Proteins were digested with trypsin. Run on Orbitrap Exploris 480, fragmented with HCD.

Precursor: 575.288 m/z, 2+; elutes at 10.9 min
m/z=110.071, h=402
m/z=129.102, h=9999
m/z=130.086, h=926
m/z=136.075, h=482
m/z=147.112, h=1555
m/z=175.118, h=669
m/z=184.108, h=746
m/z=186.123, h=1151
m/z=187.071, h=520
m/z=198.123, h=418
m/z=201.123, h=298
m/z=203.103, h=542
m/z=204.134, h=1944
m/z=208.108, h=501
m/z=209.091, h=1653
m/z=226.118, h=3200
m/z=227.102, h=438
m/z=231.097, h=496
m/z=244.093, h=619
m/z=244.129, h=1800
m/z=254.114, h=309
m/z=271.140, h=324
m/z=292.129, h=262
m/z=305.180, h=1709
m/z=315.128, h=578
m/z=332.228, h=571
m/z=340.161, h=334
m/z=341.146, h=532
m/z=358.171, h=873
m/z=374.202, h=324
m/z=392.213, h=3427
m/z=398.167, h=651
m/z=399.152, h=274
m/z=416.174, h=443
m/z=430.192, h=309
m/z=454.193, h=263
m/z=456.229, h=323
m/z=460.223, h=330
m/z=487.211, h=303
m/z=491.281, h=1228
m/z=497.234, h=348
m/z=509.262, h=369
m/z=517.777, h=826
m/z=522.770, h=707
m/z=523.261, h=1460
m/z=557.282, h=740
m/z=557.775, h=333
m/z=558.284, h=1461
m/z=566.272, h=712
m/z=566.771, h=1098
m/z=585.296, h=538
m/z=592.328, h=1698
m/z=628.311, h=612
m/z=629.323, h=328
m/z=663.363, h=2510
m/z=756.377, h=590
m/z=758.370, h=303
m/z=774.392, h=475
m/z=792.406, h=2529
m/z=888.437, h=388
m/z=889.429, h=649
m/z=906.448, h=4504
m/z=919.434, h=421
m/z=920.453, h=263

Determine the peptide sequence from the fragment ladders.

With a charge of 2+, the precursor at m/z 575.288 amounts to 1148.561 Da as a neutral molecule.

y ions: C-terminus first, starting mass water plus a proton (19.018):
y1 147.112: +128.094 = K
y2 204.134: +57.022 = G
y3 305.180: +101.046 = T
y4 392.213: +87.033 = S
y5 491.281: +99.068 = V
y6 592.328: +101.047 = T
y7 663.363: +71.035 = A
y8 792.406: +129.043 = E
y9 906.448: +114.042 = N
From the last y ion to the intact peptide (MH+): 243.12 = a mass that would fit D + K, or G + W, or R + S

b series | from N-terminus | start H+ (1.007):
b2 244.129: +243.122 = a mass that would fit D + K, or R + S
b3 358.171: +114.042 = N
b4 487.211: +129.040 = E
b(n) 758.370: +271.159 = an unread stretch

Partial sequence: (243.122 Da)NEATVSTGK.

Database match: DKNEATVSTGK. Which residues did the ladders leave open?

The gap of 243.122 is DK, calculated 243.122.
The peptide's calculated mass is 1148.567 Da.

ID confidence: very strong, 99%
Ions assigned:
129.102 → y1-H2O
906.448 → y9
392.213 → y4
226.118 → b2-H2O
792.406 → y8
663.363 → y7
204.134 → y2
244.129 → b2
305.180 → y3
592.328 → y6
147.112 → y1
491.281 → y5
186.123 → y2-H2O
566.771 → parent-NH3++
130.086 → y1-NH3
358.171 → b3
517.777 → y10++
889.429 → y9-NH3
244.093 → int NE
315.128 → int NEA
341.146 → b3-NH3
774.392 → y8-H2O
416.174 → int NEAT
227.102 → b2-NH3
888.437 → y9-H2O
509.262 → y10-NH3++
340.161 → b3-H2O
374.202 → y4-H2O
487.211 → b4
758.370 → b7
201.123 → int TV